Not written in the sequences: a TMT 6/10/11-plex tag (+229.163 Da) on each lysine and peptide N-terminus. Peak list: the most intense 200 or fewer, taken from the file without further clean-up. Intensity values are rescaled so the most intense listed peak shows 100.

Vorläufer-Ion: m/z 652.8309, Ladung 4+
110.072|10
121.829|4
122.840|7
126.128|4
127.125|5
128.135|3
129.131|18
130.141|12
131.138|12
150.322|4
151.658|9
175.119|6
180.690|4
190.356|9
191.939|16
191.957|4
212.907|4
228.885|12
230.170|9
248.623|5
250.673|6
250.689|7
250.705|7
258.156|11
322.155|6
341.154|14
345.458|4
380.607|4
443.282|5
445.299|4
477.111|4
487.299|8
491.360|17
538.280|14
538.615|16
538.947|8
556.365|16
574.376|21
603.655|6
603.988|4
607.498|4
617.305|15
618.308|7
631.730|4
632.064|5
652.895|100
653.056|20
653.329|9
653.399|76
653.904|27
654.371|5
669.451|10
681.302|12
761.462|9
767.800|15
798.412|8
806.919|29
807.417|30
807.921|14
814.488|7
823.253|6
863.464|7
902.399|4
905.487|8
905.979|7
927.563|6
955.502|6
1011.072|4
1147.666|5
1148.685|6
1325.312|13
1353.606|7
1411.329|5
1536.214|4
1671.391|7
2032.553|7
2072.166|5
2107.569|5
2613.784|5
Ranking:
#1 NVLIHGYREEGDITTPFDM[Oxidation]R (prob. 0.90)
Mods: oxidation on M19
Error: -0.4 ppm
Explained intensity: 36%
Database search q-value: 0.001
Neutral mass: 2607.294 Da
Residues the ladder does not order: N1-V2, H5-D12, P16-D18
What each peak is: 807.42 b12^2 13C; 806.92 b12^2; 129.13 reporter; 538.62 b12^3 13C; 556.37 b3; 617.31 y5-CH4SO; 807.92 b12^2 13C2; 538.28 b12^3; 341.15 y5^2; 130.14 reporter; 131.14 reporter; 681.30 y5; 258.16 y2-CH4SO; 669.45 b4; 110.07 immonium H; 230.17 intact tag; 538.95 b12^3 13C2; 798.41 b12-NH3^2; 863.46 b13^2; 618.31 y5-CH4SO 13C; 955.50 b15-H2O^2; 322.16 y2; 175.12 y1; 443.28 b2; 127.13 reporter; 126.13 reporter; 128.14 reporter

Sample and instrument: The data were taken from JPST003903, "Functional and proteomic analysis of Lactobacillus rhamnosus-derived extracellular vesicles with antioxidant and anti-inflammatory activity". Origin (species): Lacticaseibacillus rhamnosus. Experimental condition: strain: BS-Pro-8 (KCTC 15876BP); material: bacterial vesicles (extracellular vesicles and cell-derived vesicles, pooled); method: TMT 6-plex, nano-LC C18, Orbitrap Exploris 480; tmt channels: extracellular vesicles and cell-derived vesicles. Cleaved with trypsin. These are HCD spectra.